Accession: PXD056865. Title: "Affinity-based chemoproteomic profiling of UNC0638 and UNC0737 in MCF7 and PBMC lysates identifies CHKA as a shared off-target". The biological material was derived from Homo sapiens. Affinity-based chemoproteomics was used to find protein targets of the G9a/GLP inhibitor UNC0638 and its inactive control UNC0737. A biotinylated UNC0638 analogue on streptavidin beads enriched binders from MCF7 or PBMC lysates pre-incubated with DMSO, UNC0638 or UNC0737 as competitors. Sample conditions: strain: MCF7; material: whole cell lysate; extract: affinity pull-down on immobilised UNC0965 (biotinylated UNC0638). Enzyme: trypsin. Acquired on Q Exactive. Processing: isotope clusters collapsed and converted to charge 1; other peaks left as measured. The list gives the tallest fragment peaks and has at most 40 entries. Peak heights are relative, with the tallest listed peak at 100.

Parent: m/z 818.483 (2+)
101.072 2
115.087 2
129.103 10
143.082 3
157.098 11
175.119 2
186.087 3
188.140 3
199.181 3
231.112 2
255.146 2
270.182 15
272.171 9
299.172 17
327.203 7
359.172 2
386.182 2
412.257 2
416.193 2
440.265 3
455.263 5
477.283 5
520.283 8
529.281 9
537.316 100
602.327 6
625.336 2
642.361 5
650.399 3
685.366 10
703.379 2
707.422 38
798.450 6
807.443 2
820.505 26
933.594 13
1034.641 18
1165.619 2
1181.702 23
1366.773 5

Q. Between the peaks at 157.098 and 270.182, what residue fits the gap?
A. Difference 113.084, in line with leucine or isoleucine (L/I) (residue mass 113.084).

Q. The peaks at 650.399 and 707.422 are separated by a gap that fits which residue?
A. The gap is 57.023, which matches glycine (G), residue mass 57.021.

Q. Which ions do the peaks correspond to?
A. y_1+ +R (175.12) | y_2+ +P (272.17) | y_4+ +PA (440.27) | y_5+ +P (537.32) | y_6+ +I (650.40) | y_7+ +G (707.42) | y_8+ +I (820.51) | y_9+ +L (933.59) | y_10+ +T (1034.64) | y_11+ +F (1181.70) | y_13+ +GQ (1366.77) | b_1+ +[Carbamyl]-L (157.10) | b_2+ +L (270.18) | b_3+ +G (327.20) | b_4+ +Q (455.26) | b_5+ +F (602.33) | b_6+ +T (703.38) | y_2-NH3+ (255.15) | y_5-NH3+ (520.28) | b_6-H2O+ (685.37) | b_7-H2O+ (798.45) | a_1+ (129.10) | int. GQ (186.09) | int. LGQ (299.17) | imm(Q) (101.07)

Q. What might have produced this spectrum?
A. [Carbamyl]-LLGQFTLIGIPPAPR
Est. probability: 0.90

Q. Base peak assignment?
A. m/z 537.316 is identified as y_5+, representing the last 5 residues (PPAPR), charge 1+.

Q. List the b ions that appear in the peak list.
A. b1, b2, b3, b4, b5 and b6.